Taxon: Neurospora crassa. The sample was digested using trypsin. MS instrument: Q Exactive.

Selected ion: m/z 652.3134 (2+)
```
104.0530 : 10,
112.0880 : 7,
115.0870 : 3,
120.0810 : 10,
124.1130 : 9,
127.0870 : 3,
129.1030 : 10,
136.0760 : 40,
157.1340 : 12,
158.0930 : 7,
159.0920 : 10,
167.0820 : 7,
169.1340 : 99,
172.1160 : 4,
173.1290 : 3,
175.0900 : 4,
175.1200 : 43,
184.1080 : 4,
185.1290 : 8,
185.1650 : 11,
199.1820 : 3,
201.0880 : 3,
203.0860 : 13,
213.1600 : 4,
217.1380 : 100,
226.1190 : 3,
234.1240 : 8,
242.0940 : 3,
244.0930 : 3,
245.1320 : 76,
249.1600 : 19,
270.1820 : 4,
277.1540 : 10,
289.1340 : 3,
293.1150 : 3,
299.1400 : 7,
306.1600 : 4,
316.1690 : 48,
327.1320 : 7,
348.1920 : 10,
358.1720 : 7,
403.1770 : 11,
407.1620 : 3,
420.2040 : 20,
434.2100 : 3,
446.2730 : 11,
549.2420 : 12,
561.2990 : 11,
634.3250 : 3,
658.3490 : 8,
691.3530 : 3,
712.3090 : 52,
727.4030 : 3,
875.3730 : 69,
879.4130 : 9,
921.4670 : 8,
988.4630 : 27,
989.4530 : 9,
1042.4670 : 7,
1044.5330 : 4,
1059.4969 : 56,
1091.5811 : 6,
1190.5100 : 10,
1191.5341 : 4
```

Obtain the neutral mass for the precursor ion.
The value is 1302.612 Da, the product of (m/z − 1.00728) and 2.

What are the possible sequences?
IMALYYENMR - 0.99

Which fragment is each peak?
- 104.0530: imm(M)
- 112.0880: imm(R-NH3)
- 136.0760: imm(Y)
- 157.1340: int AL-CO
- 158.0930: y1-NH3
- 175.0900: int MA-CO
- 175.1200: y1
- 185.1290: int AL
- 203.0860: int MA
- 217.1380: a2
- 244.0930: int EN
- 245.1320: b2
- 249.1600: int LY-CO
- 277.1540: int LY
- 289.1340: y2-NH3
- 293.1150: int YE
- 299.1400: int YY-CO
- 306.1600: y2
- 316.1690: b3
- 327.1320: int YY
- 348.1920: int ALY
- 403.1770: y3-NH3
- 420.2040: y3
- 549.2420: y4
- 712.3090: y5
- 875.3730: y6
- 988.4630: y7
- 1042.4670: y8-NH3
- 1059.4969: y8